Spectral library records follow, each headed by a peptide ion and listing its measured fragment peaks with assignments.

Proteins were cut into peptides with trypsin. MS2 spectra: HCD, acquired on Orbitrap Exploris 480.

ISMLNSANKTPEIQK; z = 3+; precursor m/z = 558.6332
120.081 269
129.102 591 y1-H2O
130.086 308 y1-NH3
143.081 292
147.112 501 y1
172.115 82
173.128 792 a2
175.119 132
183.113 95 b2-H2O
187.145 98
191.084 437 int(SM-CO)
201.123 487 b2
202.082 151 int(NS)
217.136 412 int(ML-CO)
219.079 586 int(SM)
226.119 102
227.103 151 int(PE)
228.134 176 int(LN)
239.149 106
240.135 145
242.150 92 int(IQ)
243.146 97 int(NK)
245.132 110 int(ML)
257.160 355 y2-H2O
258.143 464 y2-NH3
273.119 96 int(NSA)
275.170 359 y2
297.157 118 int(LNS-H2O)
314.150 194 b3-H2O
315.166 88 int(LNS)
317.193 123
332.163 136 b3
340.186 111 int(PEI)
359.175 108 int(MLN)
388.255 264 y3
446.229 140
468.242 120 int(PEIQ)
593.303 174
598.306 114
606.818 174 y11-NH3++
614.349 999 y5
615.338 590
615.830 258
616.320 178
671.869 480 y12++
697.386 93 y6-H2O
715.398 435 y6
729.384 154
737.387 347 y13++
771.899 107 y14-H2O++
772.395 155 y14-NH3++
780.903 595 y14++
842.410 93
843.493 203 y7
860.427 143
947.466 225
955.480 145
957.543 323 y8
1028.567 250 y9
1115.615 275 y10
1173.563 156
1212.625 98 y11-NH3
1229.645 271 y11
1342.749 95
P(correct): 99%

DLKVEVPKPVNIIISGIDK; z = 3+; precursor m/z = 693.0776
120.080 66
123.062 20 y2-NH3++
129.102 999 y1-H2O
130.086 48 y1-NH3
147.112 99 y1
169.133 97 int(VP-CO)
173.129 23
175.118 28
183.149 62
197.128 42 int(VP)
199.179 30
201.123 205 a2
226.154 286 int(PK)
229.117 111 b2
242.187 30 int(LK)
260.143 22 y5++
262.139 98 y2
304.234 22
311.170 52 int(PVN)
325.222 34 int(VPK)
328.187 24 int(VEV)
339.201 43 b3-H2O
357.211 54 b3
373.171 39 int(SGID)
422.273 21 int(VPKP)
424.255 33 int(PVNI)
432.245 63 y4
438.269 42 b4-H2O
456.278 161 b4
519.272 126 y5
537.331 41
553.345 29 b10++
584.850 46 y11++
585.324 99 b5
617.044 60 y17+++
632.359 134 y6
634.844 25
648.896 24 y12++
649.401 48 int(PKPVNI)
656.393 29 a6
661.328 21
684.393 118 b6
697.427 134 y13++
697.920 105
745.442 143 y7
762.481 44
799.416 21
802.490 31
811.478 40 y15++
858.534 41 y8
861.006 74 y16++
861.516 115 y16++ iso1
925.053 55 y17++
972.577 102 y9
973.568 70
1071.643 47 y10
1151.698 29
1168.689 290 y11
1393.838 80 y13
1394.812 43
P(correct): 99%

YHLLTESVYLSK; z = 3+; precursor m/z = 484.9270
110.071 132 immonium H
120.080 45
129.102 342 y1-H2O
130.049 124
130.086 141 y1-NH3
136.075 904 immonium Y
147.112 282 y1
159.112 264 int(SV-CO)
166.060 116
187.108 107 int(SV)
187.144 52
199.071 40
199.180 46
201.122 218 int(LS)
203.101 43 int(TE-CO)
213.088 53 int(TE-H2O)
216.134 187 y2-H2O
223.154 40 int(HL-CO)
231.097 47 int(TE)
234.144 992 y2
249.159 205 int(YL-CO)
250.156 96
251.150 86 int(HL)
255.649 57 y4++
263.138 107 int(VY)
273.134 90 a2
277.154 137 int(YL)
284.103 148
291.672 93
301.128 999 b2
314.675 50 b5++
347.227 446 y3
350.169 169 int(SVY)
364.186 49 int(YLS)
364.235 42 int(HLL)
392.228 107
414.212 964 b3
447.269 43
461.201 38
463.249 39
492.274 39
497.246 47
498.239 48
499.300 63 a4
510.290 864 y4
527.296 247 b4
584.326 47
609.359 156 y5
610.336 254 b5-H2O
626.289 37
628.337 131 b5
692.435 37
696.391 285 y6
698.402 39
739.381 45 b6-H2O
740.368 62
757.391 75 b6
807.420 64 y7-H2O
808.407 50 y7-NH3
825.435 61 y7
826.414 187 b7-H2O
844.422 53 b7
845.417 55
925.485 54
P(correct): 99%

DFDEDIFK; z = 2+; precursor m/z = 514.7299
120.080 467 immonium F
127.086 14
129.102 150 y1-H2O
130.065 46
130.085 67 y1-NH3
136.074 28
140.070 17
147.112 145 y1
155.080 30
172.075 31
173.127 24
175.086 140
175.117 54
185.091 22
187.143 17
190.085 49
199.179 71
201.122 49 int(DI-CO)
203.102 114
213.085 22
217.098 72
218.078 27
227.174 58
229.117 20 int(DI)
231.096 182
235.106 999 a2
245.072 73
263.101 80 b2
276.169 37 y2-H2O
284.123 43
294.180 285 y2
342.092 19 int(DED-H2O)
343.090 15
344.181 54
347.198 28
358.159 26 int(EDI)
360.102 332 int(DED)
378.127 24 b3
397.205 16
407.264 59 y3
432.255 17
442.273 19
445.190 48
460.286 66
465.770 17
467.222 18
473.184 61 int(DEDI)
507.169 20 b4
522.287 68 y4
560.348 17
573.369 146
587.158 19
589.337 26
631.385 37
633.306 44
651.330 100 y5
686.451 150
704.376 24
744.466 22
748.352 21 y6-H2O
766.357 318 y6
799.535 129
801.427 15
930.538 27
P(correct): 99%